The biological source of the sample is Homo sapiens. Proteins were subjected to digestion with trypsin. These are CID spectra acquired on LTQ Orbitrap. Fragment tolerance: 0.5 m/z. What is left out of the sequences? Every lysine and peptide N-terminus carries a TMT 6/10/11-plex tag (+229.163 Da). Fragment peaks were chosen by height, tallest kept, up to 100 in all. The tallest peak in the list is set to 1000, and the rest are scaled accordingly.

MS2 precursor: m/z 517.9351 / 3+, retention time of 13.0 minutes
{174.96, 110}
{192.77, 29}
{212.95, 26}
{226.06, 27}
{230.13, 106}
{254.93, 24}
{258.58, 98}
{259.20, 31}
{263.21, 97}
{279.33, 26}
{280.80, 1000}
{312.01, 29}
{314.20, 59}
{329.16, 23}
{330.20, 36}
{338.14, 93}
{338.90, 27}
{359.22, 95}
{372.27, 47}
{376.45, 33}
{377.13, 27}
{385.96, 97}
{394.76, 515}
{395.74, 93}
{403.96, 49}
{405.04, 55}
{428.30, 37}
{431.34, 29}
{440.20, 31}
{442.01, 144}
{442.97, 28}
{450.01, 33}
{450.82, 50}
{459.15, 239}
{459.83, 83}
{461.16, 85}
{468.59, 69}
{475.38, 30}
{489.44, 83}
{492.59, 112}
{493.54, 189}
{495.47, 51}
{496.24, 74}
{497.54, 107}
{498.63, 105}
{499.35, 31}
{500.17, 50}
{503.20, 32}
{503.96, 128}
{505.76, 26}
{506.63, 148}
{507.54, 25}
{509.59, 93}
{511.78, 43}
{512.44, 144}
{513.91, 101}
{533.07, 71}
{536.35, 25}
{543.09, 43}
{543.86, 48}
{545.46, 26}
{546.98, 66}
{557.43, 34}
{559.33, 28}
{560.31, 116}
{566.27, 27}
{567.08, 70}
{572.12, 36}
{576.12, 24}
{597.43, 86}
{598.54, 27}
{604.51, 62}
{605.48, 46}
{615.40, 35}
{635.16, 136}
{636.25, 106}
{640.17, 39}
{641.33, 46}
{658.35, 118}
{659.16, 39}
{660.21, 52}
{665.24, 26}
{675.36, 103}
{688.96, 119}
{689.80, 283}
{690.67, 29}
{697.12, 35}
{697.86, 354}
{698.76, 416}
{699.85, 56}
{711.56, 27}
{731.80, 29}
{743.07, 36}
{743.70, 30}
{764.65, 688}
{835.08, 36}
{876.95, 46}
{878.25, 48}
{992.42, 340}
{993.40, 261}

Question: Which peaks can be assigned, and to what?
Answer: 174.96: y1+ | 230.13: y3++ | 560.31: y4+ | 280.80: y4++ | 675.36: y5+ | 338.14: y5++ | 394.76: y6++ | 597.43: y9++ | 359.22: b1+ | 635.16: b3+ | 992.42: b6+ | 689.80: b9++ | 459.15: y3+ or y7++ | 993.40: b6+ 13C

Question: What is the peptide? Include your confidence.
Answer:
  EFEELDTQRR (prob. 0.99)

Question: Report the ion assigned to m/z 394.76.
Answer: The signal at m/z 394.76 corresponds to y6++, namely the last 6 residues (LDTQRR), charge 2+.

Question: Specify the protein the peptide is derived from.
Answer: Tyrosine-protein phosphatase non-receptor type 2 (PTPN2, P17706), residues 8 to 17.

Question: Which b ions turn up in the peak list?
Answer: b1, b3, b6 and b9.

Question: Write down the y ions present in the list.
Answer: y1, y3, y4, y5, y6 and y9.